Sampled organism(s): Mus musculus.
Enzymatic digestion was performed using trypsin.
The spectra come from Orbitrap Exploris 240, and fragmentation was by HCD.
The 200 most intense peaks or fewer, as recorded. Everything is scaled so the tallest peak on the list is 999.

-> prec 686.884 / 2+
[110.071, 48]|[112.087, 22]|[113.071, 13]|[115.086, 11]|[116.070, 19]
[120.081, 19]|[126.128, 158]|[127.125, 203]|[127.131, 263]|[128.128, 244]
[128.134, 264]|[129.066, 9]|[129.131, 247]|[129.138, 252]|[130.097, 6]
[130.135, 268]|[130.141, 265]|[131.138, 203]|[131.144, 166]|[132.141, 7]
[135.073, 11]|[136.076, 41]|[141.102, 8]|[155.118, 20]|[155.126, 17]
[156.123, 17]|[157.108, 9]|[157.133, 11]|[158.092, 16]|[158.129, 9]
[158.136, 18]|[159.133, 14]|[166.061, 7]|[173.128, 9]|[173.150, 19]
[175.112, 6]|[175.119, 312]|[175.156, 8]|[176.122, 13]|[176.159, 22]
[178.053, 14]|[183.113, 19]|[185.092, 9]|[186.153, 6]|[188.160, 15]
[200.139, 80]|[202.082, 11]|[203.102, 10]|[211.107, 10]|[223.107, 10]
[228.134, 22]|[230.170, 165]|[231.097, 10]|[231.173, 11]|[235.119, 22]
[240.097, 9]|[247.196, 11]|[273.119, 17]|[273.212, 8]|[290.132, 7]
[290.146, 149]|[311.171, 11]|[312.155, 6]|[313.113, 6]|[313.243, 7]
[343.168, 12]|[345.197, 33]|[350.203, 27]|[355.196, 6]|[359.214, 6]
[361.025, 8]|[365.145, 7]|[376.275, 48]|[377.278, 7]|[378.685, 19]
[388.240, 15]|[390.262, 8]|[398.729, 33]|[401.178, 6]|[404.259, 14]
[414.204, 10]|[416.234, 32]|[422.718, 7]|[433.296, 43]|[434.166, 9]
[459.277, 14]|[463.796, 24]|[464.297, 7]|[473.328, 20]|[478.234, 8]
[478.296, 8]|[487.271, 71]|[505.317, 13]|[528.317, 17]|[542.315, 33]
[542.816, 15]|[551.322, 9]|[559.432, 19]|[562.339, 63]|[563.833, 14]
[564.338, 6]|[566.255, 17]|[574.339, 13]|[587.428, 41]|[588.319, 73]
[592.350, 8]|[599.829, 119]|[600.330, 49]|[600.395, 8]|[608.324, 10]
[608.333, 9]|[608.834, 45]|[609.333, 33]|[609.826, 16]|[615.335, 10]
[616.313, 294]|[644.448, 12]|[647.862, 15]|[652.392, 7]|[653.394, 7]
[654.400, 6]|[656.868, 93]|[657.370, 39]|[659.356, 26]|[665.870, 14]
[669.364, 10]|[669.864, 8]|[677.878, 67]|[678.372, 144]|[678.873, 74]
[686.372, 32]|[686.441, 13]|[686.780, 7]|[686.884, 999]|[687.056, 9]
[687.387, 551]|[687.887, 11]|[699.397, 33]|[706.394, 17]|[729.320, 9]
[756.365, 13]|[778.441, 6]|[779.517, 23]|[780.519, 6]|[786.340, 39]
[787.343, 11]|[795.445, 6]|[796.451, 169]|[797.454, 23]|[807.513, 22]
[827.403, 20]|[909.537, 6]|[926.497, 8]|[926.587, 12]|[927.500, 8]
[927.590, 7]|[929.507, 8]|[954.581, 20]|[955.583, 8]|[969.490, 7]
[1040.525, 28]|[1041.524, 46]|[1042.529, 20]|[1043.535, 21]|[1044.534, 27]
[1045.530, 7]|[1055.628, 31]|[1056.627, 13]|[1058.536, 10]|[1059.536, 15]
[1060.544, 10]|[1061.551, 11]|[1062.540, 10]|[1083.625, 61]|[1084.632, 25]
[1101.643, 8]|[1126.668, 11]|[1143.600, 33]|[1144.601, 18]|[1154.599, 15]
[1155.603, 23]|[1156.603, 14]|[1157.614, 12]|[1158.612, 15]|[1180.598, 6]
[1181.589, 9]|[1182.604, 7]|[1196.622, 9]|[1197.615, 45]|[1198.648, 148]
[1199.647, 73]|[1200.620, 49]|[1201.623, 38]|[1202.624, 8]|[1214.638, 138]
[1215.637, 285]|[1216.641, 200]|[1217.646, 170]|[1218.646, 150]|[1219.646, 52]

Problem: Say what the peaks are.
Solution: 175.12 y(1); 290.15 y(2); 566.26 y(4); 729.32 y(5); 786.34 y(6); 587.43 b(1); 644.45 b(2); 807.51 b(3); 954.58 b(4); 1083.63 b(5); 542.32 b(5)²⁺; 1198.65 b(6); 599.83 b(6)²⁺; 157.11 y(1)-H2O; 158.09 y(1)-NH3; 273.12 y(2)-NH3; 401.18 y(3)-H2O; 559.43 a(1); 779.52 a(3); 926.59 a(4); 1055.63 a(5); 677.88 precursor-H2O²⁺; 678.37 precursor-NH3²⁺; 686.88 precursor²⁺; 112.09 imm(R-NH3); 120.08 imm(F); 136.08 imm(Y); 230.17 cleaved tag; 126.13 reporter; 127.13 reporter; 127.13 reporter; 128.13 reporter; 128.13 reporter; 129.13 reporter; 129.14 reporter; 130.14 reporter; 130.14 reporter; 131.14 reporter; 131.14 reporter; 132.14 reporter 13C; 176.12 y(1) 13C; 231.17 cleaved tag 13C; 542.82 b(5)²⁺ 13C; 600.33 b(6)²⁺ 13C; 678.87 precursor-NH3²⁺ 13C; 687.39 precursor²⁺ 13C; 687.89 precursor²⁺ 13C2; 780.52 a(3) 13C; 787.34 y(6) 13C; 927.59 a(4) 13C; 955.58 b(4) 13C; 1056.63 a(5) 13C; 1084.63 b(5) 13C; 1199.65 b(6) 13C

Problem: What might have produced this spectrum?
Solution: (tmt)-K(tmt)GYFEDR (0.99)

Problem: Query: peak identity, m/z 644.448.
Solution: Peak m/z 644.448 -> b(2): the first 2 residues (KG), charge 1+.